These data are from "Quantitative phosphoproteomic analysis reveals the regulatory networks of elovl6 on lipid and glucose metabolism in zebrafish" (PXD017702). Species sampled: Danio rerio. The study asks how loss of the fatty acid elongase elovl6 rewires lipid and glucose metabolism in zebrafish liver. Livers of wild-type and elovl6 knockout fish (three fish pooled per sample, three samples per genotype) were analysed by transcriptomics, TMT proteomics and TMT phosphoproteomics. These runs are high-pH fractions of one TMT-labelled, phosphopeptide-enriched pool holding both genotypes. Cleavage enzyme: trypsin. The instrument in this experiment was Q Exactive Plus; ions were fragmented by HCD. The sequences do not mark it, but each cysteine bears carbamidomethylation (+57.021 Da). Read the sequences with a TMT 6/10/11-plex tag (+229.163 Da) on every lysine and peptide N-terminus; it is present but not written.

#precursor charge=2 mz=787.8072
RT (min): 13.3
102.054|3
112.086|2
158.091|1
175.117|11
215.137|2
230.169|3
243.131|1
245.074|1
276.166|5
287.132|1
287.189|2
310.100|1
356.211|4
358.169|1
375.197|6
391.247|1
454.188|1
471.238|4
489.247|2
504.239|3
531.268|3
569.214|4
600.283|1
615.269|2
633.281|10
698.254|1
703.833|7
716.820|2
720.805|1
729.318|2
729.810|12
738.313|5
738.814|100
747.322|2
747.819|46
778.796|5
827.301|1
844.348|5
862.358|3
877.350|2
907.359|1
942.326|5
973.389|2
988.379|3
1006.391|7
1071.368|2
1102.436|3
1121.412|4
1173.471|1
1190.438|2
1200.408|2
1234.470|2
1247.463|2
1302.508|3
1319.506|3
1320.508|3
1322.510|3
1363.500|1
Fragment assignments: 102.054 Imm-E, 112.086 Imm-R-NH3, 158.091 y1-NH3, 175.117 y1, 230.169 tag ion, 245.074 DE internal, 287.132 y2-NH3, 287.189 b1, 356.211 b2-H3PO4, 358.169 y3-NH3, 375.197 y3, 454.188 b2, 471.238 b3-H3PO4, 504.239 y4, 569.214 b3, 600.283 b4-H3PO4, 615.269 y5-H2O, 633.281 y5, 698.254 b4, 729.318 b5-H3PO4, 738.814 precursor-H3PO4++, 778.796 precursor-H2O++, 827.301 b5, 844.348 b6-H3PO4, 877.350 y7, 942.326 b6, 973.389 b7-H3PO4, 988.379 y8-H2O, 1006.391 y8, 1071.368 b7, 1102.436 b8-H3PO4, 1121.412 y9, 1173.471 b9-H3PO4, 1190.438 y10-H3PO4, 1200.408 b8, 1302.508 b10-H3PO4
Call: GS[Phospho]DEEDEEAER
Conf.: high
Calculated mass: 1573.5984 Da
Error: +0.9 ppm
Matched intensity: 67%
Bonds covered: 9 of 10
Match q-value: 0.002
Source protein: Eukaryotic translation elongation factor 1 delta a (Guanine nucleotide exchange protein) isoform X1 (eef1da, A0A8M6Z1P2)
Residues: 345-355
Species: Danio rerio
Observed mass: 1573.600 Da
Peptide ends: one end was not made by the enzyme
Stretches of unproven order: A9-E10